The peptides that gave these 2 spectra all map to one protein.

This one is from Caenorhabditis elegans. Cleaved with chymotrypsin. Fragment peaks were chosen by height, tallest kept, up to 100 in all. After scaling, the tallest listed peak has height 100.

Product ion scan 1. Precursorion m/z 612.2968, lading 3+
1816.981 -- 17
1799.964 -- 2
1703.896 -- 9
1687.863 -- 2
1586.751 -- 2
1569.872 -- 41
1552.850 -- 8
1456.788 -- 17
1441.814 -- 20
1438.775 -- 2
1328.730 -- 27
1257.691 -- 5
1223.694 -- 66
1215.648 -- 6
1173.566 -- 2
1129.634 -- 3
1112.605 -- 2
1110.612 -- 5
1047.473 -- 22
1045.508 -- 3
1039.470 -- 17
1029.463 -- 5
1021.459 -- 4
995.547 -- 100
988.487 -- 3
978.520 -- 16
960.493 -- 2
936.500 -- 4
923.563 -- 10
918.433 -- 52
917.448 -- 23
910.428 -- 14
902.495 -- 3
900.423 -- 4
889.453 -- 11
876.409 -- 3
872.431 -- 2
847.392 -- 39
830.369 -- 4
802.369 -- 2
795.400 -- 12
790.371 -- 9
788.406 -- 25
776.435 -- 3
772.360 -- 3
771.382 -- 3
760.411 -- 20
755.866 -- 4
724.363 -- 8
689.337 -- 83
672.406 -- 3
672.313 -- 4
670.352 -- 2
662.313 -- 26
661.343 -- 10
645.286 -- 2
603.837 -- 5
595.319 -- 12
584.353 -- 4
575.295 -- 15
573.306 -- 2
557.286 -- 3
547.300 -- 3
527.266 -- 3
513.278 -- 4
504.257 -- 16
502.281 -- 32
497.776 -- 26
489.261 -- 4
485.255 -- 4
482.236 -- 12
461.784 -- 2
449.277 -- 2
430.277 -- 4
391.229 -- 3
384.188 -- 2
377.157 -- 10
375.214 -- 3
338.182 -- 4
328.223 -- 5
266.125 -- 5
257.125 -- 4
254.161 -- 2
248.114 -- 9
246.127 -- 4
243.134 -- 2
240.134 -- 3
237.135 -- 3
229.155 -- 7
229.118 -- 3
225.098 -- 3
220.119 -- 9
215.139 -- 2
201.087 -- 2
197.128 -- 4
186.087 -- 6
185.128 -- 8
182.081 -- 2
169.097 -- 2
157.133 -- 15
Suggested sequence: RFAEANVEAGQC(cam)PRVM
Conf.: secure, 99%
Fragment matches:
243.134: y4-NH3(2+)
257.125: internal AGQ
375.214: b3
485.255: y4-NH3
502.281: y4
504.257: b4
547.300: a5
557.286: b5-H2O
575.295: b5
645.286: y5-NH3
661.343: a6
662.313: y5
672.313: b6-NH3
689.337: b6
760.411: a7
771.382: b7-NH3
788.406: b7
790.371: y6
830.369: y7-NH3
847.392: y7
889.453: a8
900.423: b8-NH3
917.448: b8
918.433: y8
960.493: a9
988.487: b9
1029.463: y9-H2O
1045.508: b10
1047.473: y9
1173.566: b11
1586.751: b14

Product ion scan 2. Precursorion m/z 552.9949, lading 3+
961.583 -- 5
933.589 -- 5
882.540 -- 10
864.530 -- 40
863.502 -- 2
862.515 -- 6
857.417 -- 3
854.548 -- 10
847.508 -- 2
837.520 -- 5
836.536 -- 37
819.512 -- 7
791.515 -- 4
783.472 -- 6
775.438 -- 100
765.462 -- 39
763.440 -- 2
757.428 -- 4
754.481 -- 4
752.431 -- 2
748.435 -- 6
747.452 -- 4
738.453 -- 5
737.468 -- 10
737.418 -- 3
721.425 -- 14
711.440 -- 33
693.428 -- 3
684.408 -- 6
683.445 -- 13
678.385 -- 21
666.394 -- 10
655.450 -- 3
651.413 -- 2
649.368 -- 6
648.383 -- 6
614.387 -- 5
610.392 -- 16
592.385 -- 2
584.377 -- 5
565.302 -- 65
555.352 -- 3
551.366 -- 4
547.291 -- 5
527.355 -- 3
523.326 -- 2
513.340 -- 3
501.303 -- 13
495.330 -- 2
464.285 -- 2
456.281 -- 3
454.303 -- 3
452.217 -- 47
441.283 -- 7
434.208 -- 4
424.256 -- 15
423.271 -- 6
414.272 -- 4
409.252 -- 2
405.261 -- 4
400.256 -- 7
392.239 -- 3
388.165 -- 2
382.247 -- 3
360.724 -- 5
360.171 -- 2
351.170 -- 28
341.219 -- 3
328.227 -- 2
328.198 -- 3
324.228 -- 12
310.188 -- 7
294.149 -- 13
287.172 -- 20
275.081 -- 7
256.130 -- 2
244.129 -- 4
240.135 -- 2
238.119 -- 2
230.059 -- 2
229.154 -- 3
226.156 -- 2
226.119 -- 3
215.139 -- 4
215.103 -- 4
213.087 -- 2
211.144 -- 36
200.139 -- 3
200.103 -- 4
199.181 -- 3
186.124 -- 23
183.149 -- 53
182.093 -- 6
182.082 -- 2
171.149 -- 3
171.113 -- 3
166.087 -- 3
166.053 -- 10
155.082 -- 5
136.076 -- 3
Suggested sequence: QAKIKDVVPIITGKM(ox)
Conf.: secure, 99%
Fragment matches:
166.053: y1
182.093: b2-H2O
183.149: internal PI-CO
186.124: internal GK
200.103: b2
200.139: internal AK
211.144: internal PI
215.103: internal DV
215.139: internal IT
244.129: internal KD
287.172: y3-CH4SO
294.149: y2
310.188: b3-H2O
324.228: internal PII
328.198: b3
351.170: y3
392.239: b7(2+)
400.256: internal ITGK
423.271: b4-H2O
424.256: b4-NH3
434.208: y4-H2O
441.283: b4
452.217: y4
456.281: internal IKDV
501.303: y5-CH4SO
547.291: y5-H2O
551.366: b5-H2O
565.302: y5
610.392: internal PIITGK
614.387: y6-CH4SO
666.394: b6-H2O
678.385: y6
684.408: b6
711.440: y7-CH4SO
737.468: b14-H2O(2+)
757.428: y7-H2O
765.462: b7-H2O
775.438: y7
783.472: b7
854.548: a8
864.530: b8-H2O
882.540: b8
961.583: b9-H2O

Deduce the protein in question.
Transmembrane protein (CELE_F13D12.5, Q19393).

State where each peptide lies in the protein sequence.
RFAEANVEAGQCPRVM (46-61), QAKIKDVVPIITGKM (223-237).

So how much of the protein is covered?
31/421 residues (7%).